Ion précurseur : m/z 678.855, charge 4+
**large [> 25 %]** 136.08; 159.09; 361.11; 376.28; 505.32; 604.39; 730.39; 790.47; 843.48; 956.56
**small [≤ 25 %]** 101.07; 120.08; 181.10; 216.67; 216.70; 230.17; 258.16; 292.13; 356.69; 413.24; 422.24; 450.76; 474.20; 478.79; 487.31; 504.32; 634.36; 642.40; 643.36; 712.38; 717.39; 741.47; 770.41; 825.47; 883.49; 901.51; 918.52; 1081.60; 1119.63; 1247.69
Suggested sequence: (tmt)-AVEIVAQEMVTDMPSTFEEK(tmt) (confidence 90%)
Mods: a TMT 6/10/11-plex tag on the N-terminus and a TMT 6/10/11-plex tag on K20
Elemental formula: C113[13C]8H196N24[15N]2O39S2
Theoretical neutral mass: 2711.3804 Da
Bonds covered: 5 of 19
Measured neutral mass: 2711.391 Da
Explained peaks: 101.07 = imm. Q; 120.08 = imm. F; 230.17 = tag ion; 376.28 = y1; 413.24 = EIVA internal; 487.31 = y2-H2O; 505.32 = y2; 634.36 = y3; 642.40 = b4; 741.47 = b5
Another precursor seems to contribute: (tmt)-NIGESILYQWVEK(tmt), charge 3, m/z 679.72; its peaks: 604.39 = y3; 643.36 = b4; 730.39 = b5; 790.47 = y4; 843.48 = b6; 918.52 = y5; 956.56 = b7; 1119.63 = b8; 1247.69 = b9

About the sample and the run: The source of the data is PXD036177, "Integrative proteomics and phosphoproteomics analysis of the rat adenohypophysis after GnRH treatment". The origin of the sample is Rattus norvegicus. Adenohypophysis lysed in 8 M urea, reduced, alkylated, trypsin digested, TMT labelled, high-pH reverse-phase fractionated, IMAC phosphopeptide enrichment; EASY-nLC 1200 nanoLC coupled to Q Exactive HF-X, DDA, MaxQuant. Conditions of this sample: material: adenohypophysis; multiplexed conditions: negative control and GnRH (gonadorelin) treated. Proteins were cut into peptides with trypsin. Fragmentation: HCD.